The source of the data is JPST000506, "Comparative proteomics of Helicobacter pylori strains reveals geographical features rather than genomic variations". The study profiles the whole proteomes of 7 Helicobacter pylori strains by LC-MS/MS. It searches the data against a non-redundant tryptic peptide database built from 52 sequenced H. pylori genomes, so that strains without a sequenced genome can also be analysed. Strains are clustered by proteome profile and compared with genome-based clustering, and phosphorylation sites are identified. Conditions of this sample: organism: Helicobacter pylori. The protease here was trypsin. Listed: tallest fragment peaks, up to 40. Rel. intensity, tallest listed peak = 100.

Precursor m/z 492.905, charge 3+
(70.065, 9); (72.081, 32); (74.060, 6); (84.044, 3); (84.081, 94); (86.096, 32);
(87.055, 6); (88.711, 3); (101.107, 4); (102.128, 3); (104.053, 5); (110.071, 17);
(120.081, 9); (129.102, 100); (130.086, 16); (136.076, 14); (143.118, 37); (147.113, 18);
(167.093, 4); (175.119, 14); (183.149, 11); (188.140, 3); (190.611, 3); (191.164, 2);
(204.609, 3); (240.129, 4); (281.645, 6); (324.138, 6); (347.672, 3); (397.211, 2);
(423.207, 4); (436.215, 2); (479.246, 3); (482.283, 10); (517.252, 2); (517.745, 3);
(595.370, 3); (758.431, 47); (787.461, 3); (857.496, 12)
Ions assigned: 147.113 = y_1, 74.060 = y_1^2, 204.609 = b_3^2, 479.246 = b_4, 240.129 = b_4^2, 347.672 = b_6^2, 397.211 = b_7^2, 129.102 = y_1-18, 130.086 = y_1-17, 167.093 = b_2-18^2, 281.645 = b_5-18^2, 72.081 = immonium V, 84.044 = immonium Q-17, 84.081 = immonium K-17, 87.055 = immonium N, 101.107 = immonium K, 104.053 = immonium M, 110.071 = immonium H, 136.076 = immonium Y
Likeliest peptide: RH[Carbamidomethyl]GATNVMDYQK
Confidence: 20%
Lower-ranked matches: [Carbamidomethyl]-RHGATNVMDYQK (15%)
These differ only in where the modification sits.
Measured neutral mass: 1475.693 Da